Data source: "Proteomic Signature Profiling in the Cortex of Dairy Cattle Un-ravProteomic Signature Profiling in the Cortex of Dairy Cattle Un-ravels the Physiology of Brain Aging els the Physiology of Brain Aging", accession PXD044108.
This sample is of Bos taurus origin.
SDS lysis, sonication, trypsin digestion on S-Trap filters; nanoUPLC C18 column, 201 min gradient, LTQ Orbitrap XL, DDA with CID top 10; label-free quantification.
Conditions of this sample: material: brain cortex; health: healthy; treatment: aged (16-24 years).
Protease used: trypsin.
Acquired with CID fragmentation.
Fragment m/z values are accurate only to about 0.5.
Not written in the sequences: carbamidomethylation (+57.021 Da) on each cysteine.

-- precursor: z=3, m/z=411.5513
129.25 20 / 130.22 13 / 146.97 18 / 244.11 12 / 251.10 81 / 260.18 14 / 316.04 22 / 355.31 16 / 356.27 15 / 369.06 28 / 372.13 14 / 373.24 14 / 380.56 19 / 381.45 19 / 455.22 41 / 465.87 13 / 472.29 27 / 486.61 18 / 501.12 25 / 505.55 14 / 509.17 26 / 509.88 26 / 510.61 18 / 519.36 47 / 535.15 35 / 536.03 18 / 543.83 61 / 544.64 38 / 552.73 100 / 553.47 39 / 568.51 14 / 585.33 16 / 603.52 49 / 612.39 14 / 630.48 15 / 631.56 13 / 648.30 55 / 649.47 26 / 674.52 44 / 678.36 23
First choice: KDEVLEEKDK (0.99)
Modified residues: none
Calculated mass: 1231.6296 Da
Matched intensity: 41%
Bonds covered: 6 of 9
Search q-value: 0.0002
Protein: Microtubule associated protein 1A (MAP1A, A0A3Q1M9Z4)
Protein positions: 1624-1633
Protein's organism: Bos taurus
Precursor neutral mass: 1231.632 Da
Fragment ions: 146.97 y1, 244.11 b2, 260.18 y4(2+), 369.06 y9(3+), 455.22 b4-NH3, 472.29 b4, 486.61 b8(2+) or y8-H2O(2+), 519.36 y4, 543.83 b9(2+), 552.73 y9(2+), 585.33 b5, 648.30 y5, 649.47 y5 iso1